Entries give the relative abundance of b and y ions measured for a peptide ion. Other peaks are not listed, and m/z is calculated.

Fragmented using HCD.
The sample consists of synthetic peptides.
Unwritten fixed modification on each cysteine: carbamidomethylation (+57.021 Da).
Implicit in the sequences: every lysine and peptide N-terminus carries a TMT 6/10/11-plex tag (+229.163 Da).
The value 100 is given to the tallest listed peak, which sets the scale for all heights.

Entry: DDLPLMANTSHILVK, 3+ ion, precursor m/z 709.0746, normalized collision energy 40
BEGIN PEAKS
345.197;8 <b1>
376.276;79 <y1>
419.789;3 <y5²⁺>
460.224;58 <b2>
463.305;3 <y6²⁺>
475.344;49 <y2>
573.308;76 <b3>
588.428;100 <y3>
670.361;16 <b4>
701.512;47 <y4>
712.856;3 <b11²⁺>
769.398;2 <b12²⁺>
776.958;2 <y12²⁺>
783.445;85 <b5>
838.571;10 <y5>
914.485;34 <b6>
925.603;6 <y6>
985.523;24 <b7>
1026.651;2 <y7>
1099.566;10 <b8>
1200.613;5 <b9>
1211.731;1 <y9>
1287.645;8 <b10>
END PEAKS

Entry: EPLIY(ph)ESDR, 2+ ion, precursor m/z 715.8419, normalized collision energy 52
BEGIN PEAKS
175.119;100 <y1>
290.146;12 <y2>
359.213;63 <b1>
377.178;21 <y3>
456.266;39 <b2>
488.213;3 <y7²⁺>
506.221;6 <y4>
569.350;38 <b3>
682.434;10 <b4>
749.250;3 <y5>
862.334;1 <y6>
1072.471;2 <y8>
END PEAKS

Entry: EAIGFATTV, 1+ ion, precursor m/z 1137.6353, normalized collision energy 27
BEGIN PEAKS
320.182;1 <y3>
359.213;25 <b1>
430.250;46 <b2>
543.334;100 <b3>
595.309;1 <y6>
600.355;44 <b4>
708.393;5 <y7>
747.424;84 <b5>
779.430;6 <y8>
818.461;95 <b6>
919.509;71 <b7>
1020.556;43 <b8>
END PEAKS

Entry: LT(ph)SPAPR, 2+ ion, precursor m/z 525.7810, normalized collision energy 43
BEGIN PEAKS
175.119;100 <y1>
272.172;99 <y2>
343.209;8 <y3>
343.254;53 <b1>
440.262;51 <y4>
527.294;47 <y5>
876.443;1 <b6>
END PEAKS

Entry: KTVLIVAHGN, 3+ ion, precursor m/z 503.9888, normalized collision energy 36
BEGIN PEAKS
133.061;2 <y1>
190.082;6 <y2>
294.218;3 <b1²⁺>
327.141;15 <y3>
344.742;4 <b2²⁺>
394.276;14 <b3²⁺>
398.178;3 <y4>
450.818;58 <b4²⁺>
497.247;1 <y5>
507.360;100 <b5²⁺>
556.894;82 <b6²⁺>
592.413;67 <b7²⁺>
900.628;2 <b4>
1013.712;2 <b5>
END PEAKS

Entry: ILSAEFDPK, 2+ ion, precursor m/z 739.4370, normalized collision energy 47
BEGIN PEAKS
343.254;55 <b1>
376.276;24 <y1>
456.338;20 <b2>
473.328;100 <y2>
543.370;18 <b3>
614.407;7 <b4>
743.450;9 <b5>
890.518;1 <b6>
1005.545;3 <b7>
END PEAKS

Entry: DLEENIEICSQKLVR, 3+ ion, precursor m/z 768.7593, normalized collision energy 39
BEGIN PEAKS
175.119;78 <y1>
274.187;13 <y2>
345.197;78 <b1>
372.768;3 <y4²⁺>
387.271;13 <y3>
436.798;3 <y5²⁺>
458.281;37 <b2>
480.314;7 <y6²⁺>
560.329;15 <y7²⁺>
587.324;56 <b3>
616.871;32 <y8²⁺>
681.392;10 <y9²⁺>
716.366;56 <b4>
737.934;9 <y10²⁺>
744.529;3 <y4>
794.956;8 <y11²⁺>
830.409;100 <b5>
859.477;9 <y12²⁺>
872.588;3 <y5>
923.998;6 <y13²⁺>
943.493;23 <b6>
959.503;5 <b12²⁺>
959.620;9 <y6>
980.540;12 <y14²⁺>
1016.045;3 <b13²⁺>
1065.579;16 <b14²⁺>
1072.536;32 <b7>
1119.651;21 <y7>
1185.620;7 <b8>
1232.735;11 <y8>
1361.777;13 <y9>
END PEAKS

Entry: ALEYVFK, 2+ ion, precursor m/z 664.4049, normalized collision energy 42
BEGIN PEAKS
301.207;100 <b1>
376.276;70 <y1>
414.291;43 <b2>
523.344;58 <y2>
543.334;95 <b3>
622.413;24 <y3>
706.397;58 <b4>
785.476;18 <y4>
805.466;23 <b5>
914.518;8 <y5>
952.534;8 <b6>
1027.603;7 <y6>
END PEAKS

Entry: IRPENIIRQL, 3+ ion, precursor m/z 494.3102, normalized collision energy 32
BEGIN PEAKS
132.102;24 <y1>
250.181;37 <b2²⁺>
260.160;12 <y2>
343.254;16 <b1>
363.229;46 <b4²⁺>
416.262;48 <y3>
420.250;37 <b5²⁺>
476.793;79 <b6²⁺>
491.788;16 <y8²⁺>
499.355;9 <b2>
529.346;78 <y4>
533.335;100 <b7²⁺>
611.385;46 <b8²⁺>
642.430;37 <y5>
756.473;43 <y6>
982.568;21 <y8>
END PEAKS

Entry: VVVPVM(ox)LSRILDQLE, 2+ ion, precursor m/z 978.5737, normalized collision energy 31
BEGIN PEAKS
329.239;48 <b1>
428.307;64 <b2>
527.375;100 <b3>
723.497;4 <b5>
726.962;8 <b11²⁺>
784.476;72 <b12²⁺>
848.505;12 <b13²⁺>
905.047;16 <b14²⁺>
1429.772;16 <y12>
END PEAKS

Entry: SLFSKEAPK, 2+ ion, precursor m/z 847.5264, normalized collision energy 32
BEGIN PEAKS
317.202;20 <b1>
376.276;34 <y1>
430.286;20 <b2>
473.328;100 <y2>
544.366;27 <y3>
575.847;12 <b6²⁺>
611.366;21 <b7²⁺>
673.408;21 <y4>
689.429;12 <y8²⁺>
1021.645;14 <b5>
1117.698;16 <y6>
1150.687;32 <b6>
1221.724;49 <b7>
END PEAKS

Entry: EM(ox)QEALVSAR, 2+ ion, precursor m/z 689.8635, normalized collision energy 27
BEGIN PEAKS
175.119;100 <y1>
246.156;14 <y2>
333.188;33 <y3>
359.213;86 <b1>
432.257;17 <y4>
506.248;10 <b2>
545.341;8 <y5>
616.378;64 <y6>
634.307;9 <b3>
745.420;9 <y7>
834.386;17 <b5>
873.479;11 <y8>
947.471;19 <b6>
1046.539;26 <b7>
1204.608;9 <b9>
END PEAKS

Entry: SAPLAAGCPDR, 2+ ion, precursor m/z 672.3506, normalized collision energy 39
BEGIN PEAKS
175.119;100 <y1>
290.146;2 <y2>
317.202;57 <b1>
387.199;13 <y3>
388.239;64 <b2>
478.735;1 <y9²⁺>
485.292;6 <b3>
547.229;4 <y4>
598.376;26 <b4>
604.251;10 <y5>
669.413;37 <b5>
675.288;11 <y6>
740.450;18 <b6>
746.325;14 <y7>
797.472;20 <b7>
859.409;7 <y8>
956.462;51 <y9>
1027.499;18 <y10>
1169.582;15 <b10>
END PEAKS